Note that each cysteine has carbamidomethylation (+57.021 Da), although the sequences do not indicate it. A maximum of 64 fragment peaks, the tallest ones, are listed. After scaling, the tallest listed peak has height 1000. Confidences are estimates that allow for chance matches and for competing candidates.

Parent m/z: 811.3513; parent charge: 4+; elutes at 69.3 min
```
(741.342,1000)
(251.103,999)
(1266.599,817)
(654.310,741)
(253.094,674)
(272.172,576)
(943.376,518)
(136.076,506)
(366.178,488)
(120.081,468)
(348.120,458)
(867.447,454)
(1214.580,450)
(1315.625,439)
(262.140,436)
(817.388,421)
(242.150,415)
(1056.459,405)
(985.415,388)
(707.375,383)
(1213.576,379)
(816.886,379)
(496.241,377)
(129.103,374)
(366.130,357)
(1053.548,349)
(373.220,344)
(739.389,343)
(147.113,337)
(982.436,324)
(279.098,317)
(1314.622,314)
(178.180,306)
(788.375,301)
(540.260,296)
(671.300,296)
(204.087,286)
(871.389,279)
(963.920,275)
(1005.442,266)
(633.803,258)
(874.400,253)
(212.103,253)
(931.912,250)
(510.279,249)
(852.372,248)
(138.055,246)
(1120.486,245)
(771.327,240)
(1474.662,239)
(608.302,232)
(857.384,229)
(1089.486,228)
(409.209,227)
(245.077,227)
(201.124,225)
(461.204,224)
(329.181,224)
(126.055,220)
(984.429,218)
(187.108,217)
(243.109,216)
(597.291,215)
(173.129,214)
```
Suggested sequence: MTVAHMWFDNQIHEADTTEDQSGTSFDK with an M+1 precursor
Certainty: long shot
Could also be: MTVAHMWFDNQIHEADTTEDQ(+0.98)SGTSFDK, long shot; MTVAHMWFDNQ(+0.98)IHEADTTEDQSGTSFDK, long shot
Neutral mass: 3241.376 Da (M+1 peak)
Fragment matches under the best match:
```
(741.342,1000) [y7]
(251.103,999) [n/a]
(1266.599,817) [n/a]
(654.310,741) [y6]
(253.094,674) [n/a]
(272.172,576) [n/a]
(943.376,518) [n/a]
(136.076,506) [n/a]
(366.178,488) [n/a]
(120.081,468) [imm(F)]
(348.120,458) [n/a]
(867.447,454) [n/a]
(1214.580,450) [n/a]
(1315.625,439) [n/a]
(262.140,436) [y2]
(817.388,421) [n/a]
(242.150,415) [n/a]
(1056.459,405) [b18-NH3++]
(985.415,388) [n/a]
(707.375,383) [n/a]
(1213.576,379) [n/a]
(816.886,379) [n/a]
(496.241,377) [y4]
(129.103,374) [y1-H2O]
(366.130,357) [n/a]
(1053.548,349) [n/a]
(373.220,344) [n/a]
(739.389,343) [n/a]
(147.113,337) [y1]
(982.436,324) [n/a]
(279.098,317) [n/a]
(1314.622,314) [n/a]
(178.180,306) [n/a]
(788.375,301) [n/a]
(540.260,296) [b5]
(671.300,296) [b6]
(204.087,286) [n/a]
(871.389,279) [n/a]
(963.920,275) [b16++]
(1005.442,266) [b17-H2O++]
(633.803,258) [n/a]
(874.400,253) [n/a]
(212.103,253) [n/a]
(931.912,250) [y17-H2O++]
(510.279,249) [n/a]
(852.372,248) [y8-NH3]
(138.055,246) [n/a]
(1120.486,245) [b19-H2O++]
(771.327,240) [n/a]
(1474.662,239) [b12]
(608.302,232) [n/a]
(857.384,229) [b7]
(1089.486,228) [n/a]
(409.209,227) [y3]
(245.077,227) [n/a]
(201.124,225) [n/a]
(461.204,224) [n/a]
(329.181,224) [n/a]
(126.055,220) [n/a]
(984.429,218) [y9]
(187.108,217) [n/a]
(243.109,216) [n/a]
(597.291,215) [y5]
(173.129,214) [n/a]
```

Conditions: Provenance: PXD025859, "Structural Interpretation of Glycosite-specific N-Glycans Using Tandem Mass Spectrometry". Sample conditions: organism: Mus musculus; material: brain; treatment: hexosaminidase. The protease here was trypsin. Fragment spectra were generated by HCD and measured on Orbitrap Fusion Lumos.